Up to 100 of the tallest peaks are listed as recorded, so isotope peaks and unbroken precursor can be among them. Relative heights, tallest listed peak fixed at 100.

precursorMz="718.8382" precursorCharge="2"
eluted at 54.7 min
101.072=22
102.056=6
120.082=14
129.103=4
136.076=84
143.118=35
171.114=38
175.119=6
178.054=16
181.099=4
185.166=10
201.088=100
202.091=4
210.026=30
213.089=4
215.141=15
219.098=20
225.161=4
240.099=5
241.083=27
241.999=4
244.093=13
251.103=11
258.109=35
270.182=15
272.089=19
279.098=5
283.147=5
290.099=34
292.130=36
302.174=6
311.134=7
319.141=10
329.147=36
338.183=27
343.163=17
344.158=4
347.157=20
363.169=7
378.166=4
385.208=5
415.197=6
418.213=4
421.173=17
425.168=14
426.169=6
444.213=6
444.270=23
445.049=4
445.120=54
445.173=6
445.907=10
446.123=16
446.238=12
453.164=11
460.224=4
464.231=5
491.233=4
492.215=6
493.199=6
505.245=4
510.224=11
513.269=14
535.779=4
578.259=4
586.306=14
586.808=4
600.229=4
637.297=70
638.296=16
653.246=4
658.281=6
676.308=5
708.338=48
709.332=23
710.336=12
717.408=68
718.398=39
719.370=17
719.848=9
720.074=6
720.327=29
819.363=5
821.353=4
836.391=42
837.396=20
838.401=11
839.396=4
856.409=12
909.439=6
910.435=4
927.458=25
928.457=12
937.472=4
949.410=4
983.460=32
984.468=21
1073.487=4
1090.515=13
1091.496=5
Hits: {"GIVDQSQQAYQEA": "99%"}
Elemental formula: C60H93N17O24
Monoisotopic mass: 1435.6579 Da
Error: +2.7 ppm
Cleavages seen: 7 of 12
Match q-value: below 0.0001
Residues the ladder does not order: G1-I2, S6-A9, E12-A13
Fragment annotation: [(101.072, "imm Q"), (102.056, "imm E"), (136.076, "imm Y"), (143.118, "a2"), (171.114, "b2"), (201.088, "y2-H2O"), (202.091, "y2-H2O iso1"), (219.098, "y2"), (270.182, "b3"), (329.147, "y3-H2O"), (343.163, "internal-VDQ"), (344.158, "internal-QSQ"), (347.157, "y3"), (363.169, "internal-QAY"), (385.208, "b4"), (415.197, "internal-SQQA"), (421.173, "internal-YQE"), (492.215, "y4-H2O"), (493.199, "y4-NH3"), (510.224, "y4"), (513.269, "b5"), (819.363, "y7-H2O"), (909.439, "b9-H2O"), (910.435, "b9-H2O iso1"), (927.458, "b9"), (928.457, "b9 iso1"), (1073.487, "b10-NH3"), (1090.515, "b10")]

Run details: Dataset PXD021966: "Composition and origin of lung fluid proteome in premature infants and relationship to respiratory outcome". Organism: Homo sapiens. The digestion used trypsin. Note that the data were acquired on Q Exactive with HCD fragmentation.